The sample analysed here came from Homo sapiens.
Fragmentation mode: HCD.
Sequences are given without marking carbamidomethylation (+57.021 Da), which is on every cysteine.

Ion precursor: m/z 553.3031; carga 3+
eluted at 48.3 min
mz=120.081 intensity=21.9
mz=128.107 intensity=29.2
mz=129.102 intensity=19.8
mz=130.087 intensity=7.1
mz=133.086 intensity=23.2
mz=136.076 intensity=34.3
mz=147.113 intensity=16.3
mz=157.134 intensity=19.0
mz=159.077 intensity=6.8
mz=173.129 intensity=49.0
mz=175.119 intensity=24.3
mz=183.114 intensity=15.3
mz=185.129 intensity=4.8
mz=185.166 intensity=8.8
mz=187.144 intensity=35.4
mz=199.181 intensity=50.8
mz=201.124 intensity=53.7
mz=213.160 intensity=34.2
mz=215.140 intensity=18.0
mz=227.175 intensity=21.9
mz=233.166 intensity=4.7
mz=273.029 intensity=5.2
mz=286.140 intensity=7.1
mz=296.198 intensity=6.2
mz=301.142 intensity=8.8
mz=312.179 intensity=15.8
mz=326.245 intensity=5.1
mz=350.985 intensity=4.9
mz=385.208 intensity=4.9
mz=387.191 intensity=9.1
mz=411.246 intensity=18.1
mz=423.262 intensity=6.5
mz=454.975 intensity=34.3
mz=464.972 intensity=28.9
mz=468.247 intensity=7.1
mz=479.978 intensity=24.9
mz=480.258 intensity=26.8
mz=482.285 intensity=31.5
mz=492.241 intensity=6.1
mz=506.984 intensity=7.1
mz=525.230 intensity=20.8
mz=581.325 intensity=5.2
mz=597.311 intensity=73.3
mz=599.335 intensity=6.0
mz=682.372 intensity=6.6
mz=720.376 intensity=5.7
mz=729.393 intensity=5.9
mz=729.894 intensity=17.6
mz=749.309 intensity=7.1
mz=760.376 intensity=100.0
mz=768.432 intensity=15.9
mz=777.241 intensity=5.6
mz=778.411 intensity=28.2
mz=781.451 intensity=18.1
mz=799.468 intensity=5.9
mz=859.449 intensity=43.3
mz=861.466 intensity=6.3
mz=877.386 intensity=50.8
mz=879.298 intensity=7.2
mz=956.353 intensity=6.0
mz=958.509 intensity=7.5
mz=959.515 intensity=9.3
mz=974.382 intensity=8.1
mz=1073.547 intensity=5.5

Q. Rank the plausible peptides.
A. VTLTGLDVVYN(deam)AVHR - 0.99

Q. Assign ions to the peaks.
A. 136.076 (imm(Y)); 159.077 (int. TG); 173.129 (a(2)); 175.119 (y(1)); 183.114 (b(2)-H2O); 187.144 (int. TL-CO); 201.124 (b(2)); 215.140 (int. TL); 286.140 (int. GLD); 296.198 (b(3)-H2O); 312.179 (y(2)); 385.208 (int. GLDV); 387.191 (int. TGLD); 411.246 (y(3)); 482.285 (y(4)); 597.311 (y(5)); 682.372 (b(7)-H2O); 729.393 (y(13)²⁺); 760.376 (y(6)); 781.451 (b(8)-H2O); 799.468 (b(8)); 859.449 (y(7)); 958.509 (y(8)); 1073.547 (y(9))

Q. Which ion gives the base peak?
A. At m/z 760.376: y(6), corresponding to the last 6 residues (YNAVHR), charge 1+.

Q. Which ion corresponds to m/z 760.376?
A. The annotation at m/z 760.376 is y(6), which stands for the last 6 residues (YNAVHR), charge 1+.

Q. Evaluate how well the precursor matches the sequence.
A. Calculated m/z 553.3018 implies an error of +2.4 ppm.